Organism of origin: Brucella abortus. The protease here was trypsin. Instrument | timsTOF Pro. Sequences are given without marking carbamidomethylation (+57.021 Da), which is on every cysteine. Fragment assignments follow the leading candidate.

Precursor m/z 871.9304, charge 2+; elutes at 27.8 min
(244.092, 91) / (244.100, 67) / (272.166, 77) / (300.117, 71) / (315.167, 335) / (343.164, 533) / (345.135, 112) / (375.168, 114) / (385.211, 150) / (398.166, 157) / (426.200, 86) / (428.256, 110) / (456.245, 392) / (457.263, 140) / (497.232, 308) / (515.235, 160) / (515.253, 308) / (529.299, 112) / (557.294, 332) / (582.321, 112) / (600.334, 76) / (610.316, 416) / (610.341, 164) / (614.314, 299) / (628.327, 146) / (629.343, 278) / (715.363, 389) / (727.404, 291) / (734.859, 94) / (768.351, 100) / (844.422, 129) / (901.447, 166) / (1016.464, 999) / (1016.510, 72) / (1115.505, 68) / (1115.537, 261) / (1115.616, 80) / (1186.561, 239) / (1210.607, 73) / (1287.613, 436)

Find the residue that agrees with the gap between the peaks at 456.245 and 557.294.
The spacing comes out at 101.049. That corresponds to threonine (T), residue mass 101.048.

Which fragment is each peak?
b3 at 244.092 | a4 at 315.167 | b4 at 343.164 | b5 at 456.245 | y4 at 515.253 | a6 at 529.299 | b6 at 557.294 | a7 at 600.334 | b7-H2O at 610.316 | y5 at 614.314 | b7 at 628.327 | y6 at 715.363 | b8 at 727.404 | y7 at 844.422 | y8 at 901.447 | y9 at 1016.464 | y10 at 1115.537 | y11 at 1186.561 | b13-H2O at 1210.607 | y12 at 1287.613

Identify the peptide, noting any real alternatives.
AGDVITAVN(deam)GETVQDPR
Confidence in the match: 99%
Next best: none

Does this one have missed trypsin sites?
No missed sites.

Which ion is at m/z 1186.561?
m/z 1186.561 = y11; the last 11 residues (AVNGETVQDPR), charge 1+.

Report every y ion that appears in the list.
y4, y5, y6, y7, y8, y9, y10, y11 and y12.